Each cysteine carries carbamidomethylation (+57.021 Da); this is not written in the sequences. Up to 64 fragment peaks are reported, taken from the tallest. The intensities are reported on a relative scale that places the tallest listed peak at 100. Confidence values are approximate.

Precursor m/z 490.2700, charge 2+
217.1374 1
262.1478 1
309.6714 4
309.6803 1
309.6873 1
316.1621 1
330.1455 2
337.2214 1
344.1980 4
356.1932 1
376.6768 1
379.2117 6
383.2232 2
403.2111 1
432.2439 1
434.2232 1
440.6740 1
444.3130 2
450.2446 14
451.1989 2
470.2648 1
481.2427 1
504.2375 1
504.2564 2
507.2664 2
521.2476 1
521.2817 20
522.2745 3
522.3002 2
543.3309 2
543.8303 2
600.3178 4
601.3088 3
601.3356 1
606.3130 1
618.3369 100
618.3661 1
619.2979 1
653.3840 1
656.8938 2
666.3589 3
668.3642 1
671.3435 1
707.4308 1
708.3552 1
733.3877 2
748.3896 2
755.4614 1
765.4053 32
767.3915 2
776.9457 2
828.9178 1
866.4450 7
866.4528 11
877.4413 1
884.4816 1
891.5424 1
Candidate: LTFPAAGFR (confidence 0.99)
Modified residues: none
Elemental formula: C47H70N12O11
Neutral mass: 978.525 Da
Peak identities:
618.34,y6
765.41,y7
521.28,y5
450.24,y4
866.45,y8
379.21,y3
344.20,b3-H2O
309.67,y6²⁺
601.31,y6-NH3
504.26,y5-NH3
601.34,b6

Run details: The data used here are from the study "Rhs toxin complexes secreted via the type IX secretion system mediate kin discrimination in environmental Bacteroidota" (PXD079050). The sample was sourced from Chryseobacterium nematophagum. Protein cleavage by trypsin. MS/MS acquired on timsTOF HT.